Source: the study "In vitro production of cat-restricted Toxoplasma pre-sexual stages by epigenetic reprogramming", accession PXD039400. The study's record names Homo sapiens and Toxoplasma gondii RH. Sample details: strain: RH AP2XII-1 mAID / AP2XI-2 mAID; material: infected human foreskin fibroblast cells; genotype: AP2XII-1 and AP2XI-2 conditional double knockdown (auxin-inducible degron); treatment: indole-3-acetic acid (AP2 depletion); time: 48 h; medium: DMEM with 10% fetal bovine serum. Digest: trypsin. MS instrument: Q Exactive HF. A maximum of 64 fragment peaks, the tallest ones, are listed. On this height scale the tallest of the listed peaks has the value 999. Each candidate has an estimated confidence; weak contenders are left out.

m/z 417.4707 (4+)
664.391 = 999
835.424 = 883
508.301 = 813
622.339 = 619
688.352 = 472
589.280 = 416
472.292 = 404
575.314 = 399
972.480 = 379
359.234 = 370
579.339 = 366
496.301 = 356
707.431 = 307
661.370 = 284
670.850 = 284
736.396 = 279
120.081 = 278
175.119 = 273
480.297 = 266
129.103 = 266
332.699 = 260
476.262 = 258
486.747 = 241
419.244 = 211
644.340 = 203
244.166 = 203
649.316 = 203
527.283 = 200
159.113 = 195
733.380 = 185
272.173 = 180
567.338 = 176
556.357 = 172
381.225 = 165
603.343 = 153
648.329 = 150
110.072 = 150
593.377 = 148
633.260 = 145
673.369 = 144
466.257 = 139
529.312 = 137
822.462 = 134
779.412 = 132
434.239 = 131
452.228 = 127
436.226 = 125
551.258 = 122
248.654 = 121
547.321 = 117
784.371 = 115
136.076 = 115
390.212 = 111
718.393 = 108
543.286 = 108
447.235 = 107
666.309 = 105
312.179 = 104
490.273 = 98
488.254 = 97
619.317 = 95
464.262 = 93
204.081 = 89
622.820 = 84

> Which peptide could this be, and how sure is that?
* SVAIKEEMDPAHIAR | 99%

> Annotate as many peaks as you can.
664.39 -> y6, 496.30 -> y4, 175.12 -> y1, 332.70 -> y6 2+, 419.24 -> internal PAHI, 527.28 -> y14 3+, 159.11 -> a2, 567.34 -> y5, 110.07 -> imm H, 779.41 -> y7, 248.65 -> y4 2+, 390.21 -> y7 2+